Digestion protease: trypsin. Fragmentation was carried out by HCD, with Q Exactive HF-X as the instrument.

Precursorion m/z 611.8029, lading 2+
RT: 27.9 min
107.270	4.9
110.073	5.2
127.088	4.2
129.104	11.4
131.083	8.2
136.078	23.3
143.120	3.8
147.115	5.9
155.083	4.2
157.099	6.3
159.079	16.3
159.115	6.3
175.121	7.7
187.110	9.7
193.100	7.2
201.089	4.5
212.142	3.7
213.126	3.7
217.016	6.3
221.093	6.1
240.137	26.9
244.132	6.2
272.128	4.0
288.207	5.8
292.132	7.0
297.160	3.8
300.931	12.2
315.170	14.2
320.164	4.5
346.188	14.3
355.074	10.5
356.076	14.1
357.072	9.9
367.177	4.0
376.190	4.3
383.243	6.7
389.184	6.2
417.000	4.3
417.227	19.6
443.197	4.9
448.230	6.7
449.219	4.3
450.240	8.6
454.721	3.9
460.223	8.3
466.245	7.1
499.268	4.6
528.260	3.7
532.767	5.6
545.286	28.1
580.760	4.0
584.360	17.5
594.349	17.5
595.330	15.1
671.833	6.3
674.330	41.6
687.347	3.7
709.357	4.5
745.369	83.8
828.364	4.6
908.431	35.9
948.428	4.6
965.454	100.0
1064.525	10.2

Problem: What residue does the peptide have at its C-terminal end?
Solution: Residue: arginine (R).

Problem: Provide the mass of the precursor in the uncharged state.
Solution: 1221.591 Da, i.e. (m/z − 1.00728) × 2.

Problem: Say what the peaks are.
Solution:
int. VG-CO	129.104
a2	131.083
immonium Y	136.078
int. VG	157.099
b2	159.079
int. SV-CO	159.115
y1	175.121
int. SV	187.110
int. GY-CO	193.100
int. AE	201.089
int. GY	221.093
b3-H2O	240.137
int. SVG	244.132
int. GYA	292.132
b4-H2O	297.160
b4	315.170
int. VGY	320.164
y3	346.188
y4	417.227
y8 2+	454.721
b5-H2O	460.223
y5-NH3	528.260
y10 2+	532.767
y5	545.286
y6	674.330
y7	745.369
y8	908.431
y9-NH3	948.428
y9	965.454
y10	1064.525

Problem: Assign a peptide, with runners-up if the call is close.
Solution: ASVGYAEQAGNR (99%)

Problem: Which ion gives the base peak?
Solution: m/z 965.454 is assigned as y9, that is, the last 9 residues (GYAEQAGNR), charge 1+.

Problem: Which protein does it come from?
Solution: ATP-dependent zinc metalloprotease FtsH (ftsH, A0A9Q3SWY9, Leuconostoc gasicomitatum), residues 555 to 566.

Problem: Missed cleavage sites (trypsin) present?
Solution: No missed sites.

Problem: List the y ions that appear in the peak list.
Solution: y1, y3, y4, y5, y6, y7, y8, y9 and y10.